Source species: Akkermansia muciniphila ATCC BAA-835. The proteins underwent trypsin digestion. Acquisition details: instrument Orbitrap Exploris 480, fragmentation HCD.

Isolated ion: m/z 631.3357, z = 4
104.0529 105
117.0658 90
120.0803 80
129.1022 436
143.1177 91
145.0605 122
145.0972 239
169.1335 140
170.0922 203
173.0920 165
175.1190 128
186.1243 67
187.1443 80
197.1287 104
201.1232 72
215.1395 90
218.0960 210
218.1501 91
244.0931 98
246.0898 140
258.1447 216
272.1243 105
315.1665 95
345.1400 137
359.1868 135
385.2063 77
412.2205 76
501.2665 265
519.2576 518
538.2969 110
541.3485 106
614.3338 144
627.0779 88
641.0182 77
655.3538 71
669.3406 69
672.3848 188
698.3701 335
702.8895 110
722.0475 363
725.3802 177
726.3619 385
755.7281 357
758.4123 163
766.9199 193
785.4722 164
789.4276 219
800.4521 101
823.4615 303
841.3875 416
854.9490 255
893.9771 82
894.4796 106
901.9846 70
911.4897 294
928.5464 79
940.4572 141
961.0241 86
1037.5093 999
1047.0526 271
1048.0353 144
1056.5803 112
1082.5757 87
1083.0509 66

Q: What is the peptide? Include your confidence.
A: SGLTAGDVLMKLNGKPVDGMYSIR (99%)

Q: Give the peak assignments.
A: 1037.5093 y9, 519.2576 y9 2+, 841.3875 y7, 726.3619 y6, 722.0475 y20 3+, 755.7281 y21 3+, 698.3701 y19 3+, 911.4897 y16 2+, 1047.0526 y19 2+, 854.9490 y15 2+, 145.0972 TA-CO internal, 789.4276 y14 2+, 258.1447 b3, 725.3802 y13 2+, 173.0920 TA internal, 940.4572 y8, 169.1335 PV-CO internal, 345.1400 TAGD internal, 175.1190 y1, 145.0605 b2, 538.2969 y4, 104.0529 immonium M, 272.1243 GDV internal, 197.1287 PV internal, 244.0931 AGD internal, 215.1395 LT internal, 117.0658 a2, 627.0779 prec-NH3 4+, 1082.5757 y20 2+, 961.0241 y17 2+, 187.1443 LT-CO internal, 385.2063 GDVL internal, 641.0182 y17 3+, 412.2205 b5-H2O, 201.1232 SI internal, 669.3406 y5, 186.1243 GK internal

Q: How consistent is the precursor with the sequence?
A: Since the calculated m/z is 631.3331, the error works out to +4.1 ppm.